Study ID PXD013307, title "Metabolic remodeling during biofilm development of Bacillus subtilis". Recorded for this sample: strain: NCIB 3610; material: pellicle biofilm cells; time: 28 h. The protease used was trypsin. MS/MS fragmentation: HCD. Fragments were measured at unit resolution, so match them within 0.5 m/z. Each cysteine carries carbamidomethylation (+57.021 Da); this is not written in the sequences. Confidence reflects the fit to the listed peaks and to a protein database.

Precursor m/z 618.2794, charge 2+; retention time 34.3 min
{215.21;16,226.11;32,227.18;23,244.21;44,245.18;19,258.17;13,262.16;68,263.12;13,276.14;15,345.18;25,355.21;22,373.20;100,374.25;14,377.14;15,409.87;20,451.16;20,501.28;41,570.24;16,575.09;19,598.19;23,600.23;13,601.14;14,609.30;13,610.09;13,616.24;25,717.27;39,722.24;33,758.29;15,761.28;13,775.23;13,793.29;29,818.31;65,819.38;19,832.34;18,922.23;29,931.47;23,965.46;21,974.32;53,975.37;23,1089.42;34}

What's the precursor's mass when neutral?
Neutral mass: 1234.544 Da; formula: (m/z − 1.00728) × 2.

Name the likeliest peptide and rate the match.
RFFFCTDDK
How sure: 99%

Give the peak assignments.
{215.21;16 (unknown),226.11;32 (unknown),227.18;23 (unknown),244.21;44 (unknown),245.18;19 (unknown),258.17;13 (unknown),262.16;68 (y2),263.12;13 (unknown),276.14;15 (a2),345.18;25 (unknown),355.21;22 (unknown),373.20;100 (unknown),374.25;14 (unknown),377.14;15 (y3),409.87;20 (unknown),451.16;20 (b3),501.28;41 (unknown),570.24;16 (a4),575.09;19 (unknown),598.19;23 (b4),600.23;13 (unknown),601.14;14 (unknown),609.30;13 (parent-H2O 2+),610.09;13 (unknown),616.24;25 (unknown),717.27;39 (unknown),722.24;33 (unknown),758.29;15 (b5),761.28;13 (unknown),775.23;13 (unknown),793.29;29 (unknown),818.31;65 (unknown),819.38;19 (unknown),832.34;18 (unknown),922.23;29 (unknown),931.47;23 (unknown),965.46;21 (unknown),974.32;53 (b7),975.37;23 (b7 13C),1089.42;34 (b8)}

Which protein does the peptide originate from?
Adenine deaminase (adeC, P39761), residues 264 to 272.

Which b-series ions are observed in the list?
b3, b4, b5, b7 and b8.

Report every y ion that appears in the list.
y2 and y3.